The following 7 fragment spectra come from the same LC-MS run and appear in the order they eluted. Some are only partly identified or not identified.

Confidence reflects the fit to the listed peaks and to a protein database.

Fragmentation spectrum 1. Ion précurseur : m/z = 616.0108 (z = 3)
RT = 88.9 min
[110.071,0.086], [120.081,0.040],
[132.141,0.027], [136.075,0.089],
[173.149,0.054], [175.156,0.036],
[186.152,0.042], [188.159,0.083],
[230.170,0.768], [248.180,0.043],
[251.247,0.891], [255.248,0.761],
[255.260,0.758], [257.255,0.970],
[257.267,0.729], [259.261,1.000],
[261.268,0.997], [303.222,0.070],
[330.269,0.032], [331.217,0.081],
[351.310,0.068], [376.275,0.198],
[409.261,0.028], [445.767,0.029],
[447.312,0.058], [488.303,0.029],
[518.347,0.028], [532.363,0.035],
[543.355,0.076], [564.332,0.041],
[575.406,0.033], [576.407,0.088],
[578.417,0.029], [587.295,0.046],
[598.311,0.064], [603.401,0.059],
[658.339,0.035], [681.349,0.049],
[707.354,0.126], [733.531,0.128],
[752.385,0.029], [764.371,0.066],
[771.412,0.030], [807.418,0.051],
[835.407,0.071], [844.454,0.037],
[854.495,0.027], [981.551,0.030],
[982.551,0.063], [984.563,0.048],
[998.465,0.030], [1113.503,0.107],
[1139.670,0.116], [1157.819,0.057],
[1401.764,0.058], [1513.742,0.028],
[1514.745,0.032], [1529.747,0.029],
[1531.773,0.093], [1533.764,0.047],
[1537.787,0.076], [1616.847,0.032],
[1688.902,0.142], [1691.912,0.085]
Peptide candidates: {"[TMT6plex]-TNFDGAYN[Deamidated]K[TMT6plex]K[TMT6plex]": "80%"}
Ion assignments: 120.081 = imm(F), 136.075 = imm(Y), 230.170 = cleaved tag, 303.222 = a1, 331.217 = b1, 376.275 = y1, 564.332 = a3, 707.354 = b4, 733.531 = y2, 764.371 = b5, 807.418 = a6, 835.407 = b6, 998.465 = b7, 1113.503 = b8, 1139.670 = y6, 1401.764 = y8

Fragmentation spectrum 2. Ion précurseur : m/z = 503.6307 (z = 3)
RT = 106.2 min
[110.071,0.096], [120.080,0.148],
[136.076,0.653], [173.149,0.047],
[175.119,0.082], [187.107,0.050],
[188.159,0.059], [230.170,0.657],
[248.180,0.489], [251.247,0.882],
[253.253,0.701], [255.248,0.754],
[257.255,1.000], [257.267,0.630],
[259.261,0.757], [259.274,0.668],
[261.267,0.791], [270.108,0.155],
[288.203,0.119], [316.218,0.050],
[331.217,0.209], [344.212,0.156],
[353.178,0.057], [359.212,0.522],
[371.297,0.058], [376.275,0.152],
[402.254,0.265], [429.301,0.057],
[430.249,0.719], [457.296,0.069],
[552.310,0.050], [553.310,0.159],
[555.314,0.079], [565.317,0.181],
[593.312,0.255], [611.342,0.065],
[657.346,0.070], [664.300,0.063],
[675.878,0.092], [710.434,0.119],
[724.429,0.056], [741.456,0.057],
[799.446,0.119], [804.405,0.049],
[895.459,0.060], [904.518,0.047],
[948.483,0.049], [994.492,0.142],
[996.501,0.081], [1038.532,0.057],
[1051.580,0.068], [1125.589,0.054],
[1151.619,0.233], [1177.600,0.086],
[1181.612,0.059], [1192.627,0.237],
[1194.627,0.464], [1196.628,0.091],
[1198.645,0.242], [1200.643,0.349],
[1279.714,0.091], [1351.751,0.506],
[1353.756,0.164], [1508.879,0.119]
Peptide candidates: unidentified

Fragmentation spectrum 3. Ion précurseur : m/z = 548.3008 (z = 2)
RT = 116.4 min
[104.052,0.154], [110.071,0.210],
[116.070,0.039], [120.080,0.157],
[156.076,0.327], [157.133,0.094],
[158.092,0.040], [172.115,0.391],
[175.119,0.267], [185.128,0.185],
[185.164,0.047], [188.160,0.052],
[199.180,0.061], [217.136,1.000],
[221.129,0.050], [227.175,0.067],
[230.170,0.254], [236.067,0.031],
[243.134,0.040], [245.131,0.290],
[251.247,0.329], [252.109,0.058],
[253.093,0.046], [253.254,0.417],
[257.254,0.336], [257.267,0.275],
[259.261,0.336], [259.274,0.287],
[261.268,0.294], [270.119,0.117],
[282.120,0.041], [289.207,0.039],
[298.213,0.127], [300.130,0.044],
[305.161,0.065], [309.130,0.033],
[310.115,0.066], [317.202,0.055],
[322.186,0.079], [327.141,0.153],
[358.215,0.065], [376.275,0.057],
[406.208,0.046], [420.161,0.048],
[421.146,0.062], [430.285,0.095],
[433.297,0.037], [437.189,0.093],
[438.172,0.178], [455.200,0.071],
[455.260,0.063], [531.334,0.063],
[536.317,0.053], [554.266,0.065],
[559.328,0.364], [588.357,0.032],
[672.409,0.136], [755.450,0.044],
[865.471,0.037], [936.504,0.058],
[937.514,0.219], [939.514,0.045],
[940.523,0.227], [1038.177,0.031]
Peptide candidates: {"MLLALVQGNH": "99%"}
Backbone bonds with an ion: 7 of 9 | Source protein: Annexin (MGAL_10B044679, A0A8B6DAC4) | Protein positions: 297-306
Ion assignments: 104.052 = imm(M), 110.071 = imm(H), 156.076 = y1, 217.136 = a2, 245.131 = b2, 252.109 = y2-18, 253.093 = y2-17, 270.119 = y2, 298.213 = internal-LLA, 300.130 = internal-QGN, 309.130 = y3-18, 310.115 = y3-17, 327.141 = y3, 358.215 = b3, 437.189 = y4-18, 438.172 = y4-17, 455.200 = y4, 554.266 = y5, 940.523 = b9

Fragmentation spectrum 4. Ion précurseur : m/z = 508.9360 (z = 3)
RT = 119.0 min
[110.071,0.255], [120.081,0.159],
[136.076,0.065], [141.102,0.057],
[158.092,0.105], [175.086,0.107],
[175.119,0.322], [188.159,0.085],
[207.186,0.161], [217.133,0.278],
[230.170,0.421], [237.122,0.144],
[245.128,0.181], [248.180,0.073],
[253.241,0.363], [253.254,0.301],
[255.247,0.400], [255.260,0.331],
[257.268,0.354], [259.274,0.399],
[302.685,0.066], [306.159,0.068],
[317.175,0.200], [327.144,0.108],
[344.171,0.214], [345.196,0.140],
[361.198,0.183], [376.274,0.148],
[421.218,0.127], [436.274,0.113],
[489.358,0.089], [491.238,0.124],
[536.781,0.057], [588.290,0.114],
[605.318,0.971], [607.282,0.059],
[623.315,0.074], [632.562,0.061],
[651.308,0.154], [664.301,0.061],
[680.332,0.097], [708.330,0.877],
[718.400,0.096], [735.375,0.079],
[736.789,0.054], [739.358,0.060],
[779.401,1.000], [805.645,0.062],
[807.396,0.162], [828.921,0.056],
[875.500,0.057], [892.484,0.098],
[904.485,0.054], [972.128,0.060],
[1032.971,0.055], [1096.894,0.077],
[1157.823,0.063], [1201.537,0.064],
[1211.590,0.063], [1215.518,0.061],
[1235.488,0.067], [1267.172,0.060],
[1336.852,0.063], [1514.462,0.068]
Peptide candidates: {"TYRTEGVLPFWR": "99%"}
Backbone bonds with an ion: 7 of 11 | Source protein: ADP/ATP translocase (MGAL_10B012675, A0A8B6GV47) | Protein positions: 61-72
Ion assignments: 120.081 = imm(F), 136.076 = imm(Y), 158.092 = y1-17, 175.119 = y1, 237.122 = a2, 344.171 = y2-17, 361.198 = y2, 421.218 = b3, 491.238 = y3-17, 588.290 = y4-17, 605.318 = y4, 623.315 = a5, 651.308 = b5, 680.332 = a6, 708.330 = b6, 718.400 = y5, 779.401 = a7, 807.396 = b7

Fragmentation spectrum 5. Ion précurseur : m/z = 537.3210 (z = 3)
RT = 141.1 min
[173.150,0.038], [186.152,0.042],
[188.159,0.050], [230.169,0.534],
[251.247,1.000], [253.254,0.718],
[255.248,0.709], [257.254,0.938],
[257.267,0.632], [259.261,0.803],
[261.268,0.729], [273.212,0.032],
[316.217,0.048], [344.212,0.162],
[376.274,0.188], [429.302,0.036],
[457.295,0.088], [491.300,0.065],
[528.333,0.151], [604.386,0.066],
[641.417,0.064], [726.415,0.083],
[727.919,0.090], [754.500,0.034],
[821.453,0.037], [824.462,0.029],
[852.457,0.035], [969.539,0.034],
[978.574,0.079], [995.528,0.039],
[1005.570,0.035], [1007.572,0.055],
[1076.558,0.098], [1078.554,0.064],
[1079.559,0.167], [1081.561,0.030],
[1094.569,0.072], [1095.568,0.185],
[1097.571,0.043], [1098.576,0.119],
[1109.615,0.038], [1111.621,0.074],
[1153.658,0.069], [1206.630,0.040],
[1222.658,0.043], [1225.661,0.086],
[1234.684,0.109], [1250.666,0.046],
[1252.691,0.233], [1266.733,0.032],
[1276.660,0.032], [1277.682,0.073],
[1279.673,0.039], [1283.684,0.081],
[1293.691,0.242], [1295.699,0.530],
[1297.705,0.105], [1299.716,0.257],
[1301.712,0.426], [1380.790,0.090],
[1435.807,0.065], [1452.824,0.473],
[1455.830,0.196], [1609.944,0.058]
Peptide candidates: {"[TMT6plex]-NIALITEIDK[TMT6plex], carrying a sodium ion in place of a proton (+21.982 Da) at an undetermined site": "40%"}
Ion assignments: 230.169 = cleaved tag, 316.217 = a1, 344.212 = b1, 376.274 = y1, 429.302 = a2, 457.295 = b2, 491.300 = y2, 528.333 = b3, 604.386 = y3, 641.417 = b4, 754.500 = b5, 969.539 = y6, 1153.658 = y8, 1234.684 = b9, 1266.733 = y9, 1609.944 = p

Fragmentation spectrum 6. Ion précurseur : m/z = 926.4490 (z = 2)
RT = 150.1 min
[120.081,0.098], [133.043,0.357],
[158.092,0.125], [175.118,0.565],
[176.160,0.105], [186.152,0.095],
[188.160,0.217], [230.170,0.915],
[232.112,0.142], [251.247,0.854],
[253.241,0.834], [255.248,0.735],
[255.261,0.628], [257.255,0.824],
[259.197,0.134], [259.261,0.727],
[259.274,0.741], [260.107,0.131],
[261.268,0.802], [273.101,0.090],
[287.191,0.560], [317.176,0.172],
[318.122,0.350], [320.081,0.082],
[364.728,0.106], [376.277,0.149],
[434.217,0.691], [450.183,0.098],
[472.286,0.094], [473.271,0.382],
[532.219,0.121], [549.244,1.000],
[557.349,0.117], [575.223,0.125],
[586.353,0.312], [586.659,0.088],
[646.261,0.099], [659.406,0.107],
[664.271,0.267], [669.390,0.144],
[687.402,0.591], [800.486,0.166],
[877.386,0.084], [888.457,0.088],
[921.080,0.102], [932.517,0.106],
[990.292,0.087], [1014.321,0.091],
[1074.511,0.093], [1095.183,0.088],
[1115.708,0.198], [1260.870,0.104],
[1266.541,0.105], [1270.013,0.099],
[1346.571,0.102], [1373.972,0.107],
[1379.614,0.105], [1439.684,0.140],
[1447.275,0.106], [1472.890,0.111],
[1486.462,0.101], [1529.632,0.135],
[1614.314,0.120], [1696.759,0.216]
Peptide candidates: {"[TMT6plex]-GWLTLC[Carbamidomethyl]VEN[Deamidated]DVC[Carbamidomethyl]R": "99%"}
Backbone bonds with an ion: 9 of 12 | Source protein: Uncharacterized protein (MGAL_10B007170, A0A8B6D801) | Protein positions: 67-79
Ion assignments: 133.043 = imm(C(cam)), 158.092 = y1-17, 175.118 = y1, 230.170 = cleaved tag, 259.197 = a1, 287.191 = b1, 318.122 = y2-17, 434.217 = y3, 473.271 = b2, 532.219 = y4-17, 549.244 = y4, 586.353 = b3, 646.261 = y5-18, 659.406 = a4, 664.271 = y5, 669.390 = b4-18, 687.402 = b4, 800.486 = b5, 1266.541 = y10, 1379.614 = y11

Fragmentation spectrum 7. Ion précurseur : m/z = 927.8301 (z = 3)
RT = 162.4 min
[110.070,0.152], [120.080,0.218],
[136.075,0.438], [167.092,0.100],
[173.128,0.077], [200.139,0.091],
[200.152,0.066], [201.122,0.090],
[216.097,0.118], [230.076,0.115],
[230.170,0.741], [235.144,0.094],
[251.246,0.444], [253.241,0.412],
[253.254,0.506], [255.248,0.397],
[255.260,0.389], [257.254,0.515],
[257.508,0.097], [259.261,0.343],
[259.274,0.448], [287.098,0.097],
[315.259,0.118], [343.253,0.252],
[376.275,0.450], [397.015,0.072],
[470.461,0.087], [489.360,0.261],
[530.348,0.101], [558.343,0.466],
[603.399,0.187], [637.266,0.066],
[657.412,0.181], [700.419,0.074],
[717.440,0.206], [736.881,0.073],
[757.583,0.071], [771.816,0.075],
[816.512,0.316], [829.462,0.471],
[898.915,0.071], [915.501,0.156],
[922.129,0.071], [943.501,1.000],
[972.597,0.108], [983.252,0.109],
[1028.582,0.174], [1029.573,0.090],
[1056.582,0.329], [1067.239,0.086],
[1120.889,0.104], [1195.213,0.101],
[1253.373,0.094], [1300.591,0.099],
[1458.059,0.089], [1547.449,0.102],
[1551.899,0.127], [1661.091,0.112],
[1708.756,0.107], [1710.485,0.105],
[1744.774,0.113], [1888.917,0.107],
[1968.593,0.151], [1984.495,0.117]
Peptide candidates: {"[TMT6plex]-ISQVGDNIYVDGN[Deamidated]GFGVVNNIK[TMT6plex]": "90%"}
Backbone bonds with an ion: 12 of 21
Ion assignments: 120.080 = imm(F), 136.075 = imm(Y), 230.076 = internal-GN[Deamidated]G, 230.170 = cleaved tag, 287.098 = internal-GDN, 315.259 = a1, 343.253 = b1, 376.275 = y1, 489.360 = y2, 530.348 = a3, 558.343 = b3, 603.399 = y3, 657.412 = b4, 700.419 = y4-17, 717.440 = y4, 816.512 = y5, 829.462 = b6, 915.501 = a7, 943.501 = b7, 972.597 = y7, 1056.582 = b8

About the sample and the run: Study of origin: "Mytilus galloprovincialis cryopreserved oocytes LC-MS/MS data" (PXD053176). The sample analysed here came from Mytilus galloprovincialis. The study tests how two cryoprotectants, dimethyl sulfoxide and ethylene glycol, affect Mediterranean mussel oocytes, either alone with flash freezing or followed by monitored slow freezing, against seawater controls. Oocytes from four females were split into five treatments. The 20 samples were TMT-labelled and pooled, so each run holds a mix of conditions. Conditions of this sample: material: oocytes; multiplexed conditions: seawater control, DMSO 1.5 M, ethylene glycol 1.5 M, each cryoprotectant with flash freezing or monitored slow freezing; fraction: 5. The protein sample was treated with trypsin for digestion. The mass spectrometer was LTQ Orbitrap Elite.